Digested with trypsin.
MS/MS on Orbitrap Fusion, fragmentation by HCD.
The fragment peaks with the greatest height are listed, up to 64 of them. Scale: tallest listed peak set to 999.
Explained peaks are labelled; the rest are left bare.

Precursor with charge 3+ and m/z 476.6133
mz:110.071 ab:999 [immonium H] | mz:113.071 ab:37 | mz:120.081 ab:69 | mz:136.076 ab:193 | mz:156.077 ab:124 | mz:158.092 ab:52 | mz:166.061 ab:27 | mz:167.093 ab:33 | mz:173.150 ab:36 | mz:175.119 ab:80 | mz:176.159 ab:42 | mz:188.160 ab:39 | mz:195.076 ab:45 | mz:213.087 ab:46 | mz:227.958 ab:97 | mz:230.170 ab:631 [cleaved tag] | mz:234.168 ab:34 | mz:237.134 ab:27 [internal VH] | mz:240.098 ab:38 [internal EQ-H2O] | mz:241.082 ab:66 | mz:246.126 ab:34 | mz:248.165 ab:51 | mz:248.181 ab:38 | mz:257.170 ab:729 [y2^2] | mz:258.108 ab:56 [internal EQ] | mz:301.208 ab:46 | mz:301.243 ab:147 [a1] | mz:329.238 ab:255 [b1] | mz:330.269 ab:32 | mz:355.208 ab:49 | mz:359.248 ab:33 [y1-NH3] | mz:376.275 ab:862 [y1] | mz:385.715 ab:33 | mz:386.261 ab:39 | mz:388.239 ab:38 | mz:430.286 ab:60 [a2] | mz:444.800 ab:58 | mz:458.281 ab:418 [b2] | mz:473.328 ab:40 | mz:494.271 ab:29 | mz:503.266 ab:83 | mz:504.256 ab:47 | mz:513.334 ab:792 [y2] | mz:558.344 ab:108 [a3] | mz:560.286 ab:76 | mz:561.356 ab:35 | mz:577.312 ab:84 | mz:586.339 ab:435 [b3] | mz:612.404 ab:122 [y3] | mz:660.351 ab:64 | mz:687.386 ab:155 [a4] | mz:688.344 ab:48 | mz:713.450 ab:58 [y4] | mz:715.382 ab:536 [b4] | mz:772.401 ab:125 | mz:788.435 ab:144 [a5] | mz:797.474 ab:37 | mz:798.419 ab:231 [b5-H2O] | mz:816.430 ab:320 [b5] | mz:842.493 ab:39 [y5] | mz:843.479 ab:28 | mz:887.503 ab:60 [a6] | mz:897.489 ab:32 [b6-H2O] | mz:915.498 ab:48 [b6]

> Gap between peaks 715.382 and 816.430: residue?
Here the gap is 101.048, a match for threonine (T) with its residue mass of 101.048.

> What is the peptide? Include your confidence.
(tmt)-VEQETVHK(tmt), probability 0.99

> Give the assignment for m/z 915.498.
m/z 915.498, ion b6, the first 6 residues (VEQETV), charge 1+.

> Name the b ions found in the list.
b1, b2, b3, b4, b5 and b6.

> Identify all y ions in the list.
y1, y2, y3, y4 and y5.